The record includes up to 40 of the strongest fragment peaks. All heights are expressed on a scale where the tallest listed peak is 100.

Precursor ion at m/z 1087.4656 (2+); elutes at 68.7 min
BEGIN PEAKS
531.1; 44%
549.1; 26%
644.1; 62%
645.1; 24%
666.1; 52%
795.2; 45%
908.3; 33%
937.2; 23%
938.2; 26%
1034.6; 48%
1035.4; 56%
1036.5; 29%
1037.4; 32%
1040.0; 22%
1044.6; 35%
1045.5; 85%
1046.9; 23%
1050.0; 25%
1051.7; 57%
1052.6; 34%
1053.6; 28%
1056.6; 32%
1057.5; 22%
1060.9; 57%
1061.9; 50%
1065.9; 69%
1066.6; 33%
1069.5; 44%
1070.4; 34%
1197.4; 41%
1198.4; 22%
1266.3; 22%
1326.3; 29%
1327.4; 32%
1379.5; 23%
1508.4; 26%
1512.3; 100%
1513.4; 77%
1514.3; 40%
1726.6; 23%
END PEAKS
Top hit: (+57.02)-NEFTLGEEC(+57.02)ELETMTGEK - moderate
Neutral mass: 2172.917 Da
Ions assigned:
- b4-H2O, 531.1
- b4, 549.1
- b5-H2O, 644.1
- y6, 666.1
- y7, 795.2
- y8, 908.3
- y16^2, 937.2
- y9, 1037.4
- y10, 1197.4
- y10 iso1, 1198.4
- b10, 1266.3
- y11, 1326.3
- b11, 1379.5
- b12, 1508.4
- y13, 1512.3
- y13 iso1, 1513.4
- y15, 1726.6

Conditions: Sample conditions: material: liver. Proteins were cut into peptides with trypsin. Spectra were acquired by CID fragmentation. Fragment tolerance: 0.5 m/z.